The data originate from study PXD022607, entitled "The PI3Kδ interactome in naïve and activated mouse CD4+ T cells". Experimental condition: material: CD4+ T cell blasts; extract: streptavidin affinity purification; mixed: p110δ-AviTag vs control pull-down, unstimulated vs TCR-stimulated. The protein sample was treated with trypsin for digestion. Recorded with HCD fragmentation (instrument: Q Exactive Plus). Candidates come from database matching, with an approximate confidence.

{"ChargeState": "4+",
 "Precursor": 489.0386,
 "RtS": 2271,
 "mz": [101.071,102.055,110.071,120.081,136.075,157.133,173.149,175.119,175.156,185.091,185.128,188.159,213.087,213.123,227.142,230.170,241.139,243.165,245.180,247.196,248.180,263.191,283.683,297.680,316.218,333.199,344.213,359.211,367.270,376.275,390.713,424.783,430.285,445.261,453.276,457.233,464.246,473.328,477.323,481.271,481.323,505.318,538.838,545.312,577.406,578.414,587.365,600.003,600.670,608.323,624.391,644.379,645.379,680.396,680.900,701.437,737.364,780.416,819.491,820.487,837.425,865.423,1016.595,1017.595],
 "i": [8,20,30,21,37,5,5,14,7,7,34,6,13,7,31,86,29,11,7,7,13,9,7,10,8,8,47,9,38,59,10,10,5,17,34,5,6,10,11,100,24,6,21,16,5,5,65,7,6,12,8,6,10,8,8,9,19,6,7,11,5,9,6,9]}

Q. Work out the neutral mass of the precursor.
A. 1952.125 Da, obtained as 4 × (m/z − 1.00728).

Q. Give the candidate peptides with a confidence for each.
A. [+229.1629]-NHIADPDIDK[+229.1629]K[+229.1629] 99%

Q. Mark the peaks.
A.
  110.07 Imm-H
  157.13 int. IA-CO
  185.09 int. DP-CO
  185.13 int. IA
  213.09 int. DP
  230.17 tag ion
  241.14 b2(2+)
  245.18 y2(3+)
  297.68 b3(2+)
  316.22 a1
  333.20 b4(2+)
  344.21 b1
  367.27 y2(2+)
  376.28 y1
  390.71 b5(2+)
  424.78 y3(2+)
  453.28 a2
  464.25 b2-NH3
  481.27 b2
  481.32 y4(2+)
  538.84 y5(2+)
  587.37 y6(2+)
  680.40 y8(2+)
  680.90 y8(2+) 13C
  780.42 b5

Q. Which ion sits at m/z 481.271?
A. At m/z 481.271: b2, corresponding to the first 2 residues (NH), charge 1+.

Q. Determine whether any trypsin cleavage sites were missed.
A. Missed cleavages: 1; C-terminal to K10.

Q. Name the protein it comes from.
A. Serine/threonine-protein kinase RIO1 (Riok1, Q922Q2), residues 521 to 531.

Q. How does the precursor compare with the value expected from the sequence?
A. Theoretical m/z = 489.0398, thus error = -2.4 ppm.